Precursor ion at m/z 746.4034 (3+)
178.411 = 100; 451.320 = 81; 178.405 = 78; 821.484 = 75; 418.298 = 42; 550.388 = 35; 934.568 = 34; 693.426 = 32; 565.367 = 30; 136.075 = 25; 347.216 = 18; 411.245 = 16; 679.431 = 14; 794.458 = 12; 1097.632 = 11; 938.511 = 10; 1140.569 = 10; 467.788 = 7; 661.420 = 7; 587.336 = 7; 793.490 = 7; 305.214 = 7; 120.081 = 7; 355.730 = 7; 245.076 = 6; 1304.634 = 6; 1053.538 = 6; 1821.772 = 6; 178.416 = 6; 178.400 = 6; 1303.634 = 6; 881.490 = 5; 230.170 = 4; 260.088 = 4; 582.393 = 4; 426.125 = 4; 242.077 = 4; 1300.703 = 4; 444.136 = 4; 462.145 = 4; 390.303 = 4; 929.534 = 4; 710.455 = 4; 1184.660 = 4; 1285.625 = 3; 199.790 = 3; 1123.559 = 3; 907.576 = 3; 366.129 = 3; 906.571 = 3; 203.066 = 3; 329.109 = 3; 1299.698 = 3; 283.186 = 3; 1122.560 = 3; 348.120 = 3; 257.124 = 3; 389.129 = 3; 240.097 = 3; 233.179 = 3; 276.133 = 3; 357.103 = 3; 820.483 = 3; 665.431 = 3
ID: (tmtpro)-LFQQIYSDGSDEVK(tmtpro)
Confidence in the match: 99%
Other contenders: -
Mods: a TMTpro tag on the N-terminus and a TMTpro tag on K14
Calculated monoisotopic mass: 2236.1873 Da
Error: +0.5 ppm
Share of listed intensity explained: 64%
Backbone bonds with an ion: 13 of 13
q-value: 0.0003
Protein: Protein SGT1 homolog (SUGT1, Q9Y2Z0)
Position in protein: 312-325
Organism: Homo sapiens
Residues whose order the peaks leave open: none
Ions assigned:
imm F 120.081
imm Y 136.075
internal SD 203.066
internal SDG-H2O 242.077
internal DE 245.076
internal QQ 257.124
internal SDG 260.088
internal FQ 276.133
whole tag 305.214
internal YSD-H2O 348.120
internal YSD 366.129
internal GSDE 389.129
a1 390.303
b1 418.298
y1 451.320
y2 550.388
b2 565.367
y3-H2O 661.420
a3 665.431
y3 679.431
b3 693.426
a4 793.490
y4 794.458
b4 821.484
y5 881.490
a5 906.571
a5 iso1 907.576
b5 934.568
y6 938.511
y7 1053.538
b6 1097.632
y8-H2O 1122.560
y8-H2O iso1 1123.559
y8 1140.569
b7 1184.660
y9-H2O 1285.625
b8 1299.698
b8 iso1 1300.703
y9 1303.634
y9 iso1 1304.634

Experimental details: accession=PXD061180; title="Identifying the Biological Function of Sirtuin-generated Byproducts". Organism(s): Homo sapiens. The sample: strain: HCT116; material: cell lysate; extract: soluble fraction after 48-58 °C heat gradient; multiplexed treatments: water control, O-acetyl-ADP-ribose, ADP-ribose, nicotinamide, NAD, AMP (1 mM each). The enzyme used for digestion was trypsin. MS/MS on Orbitrap Fusion Lumos, fragmentation by HCD.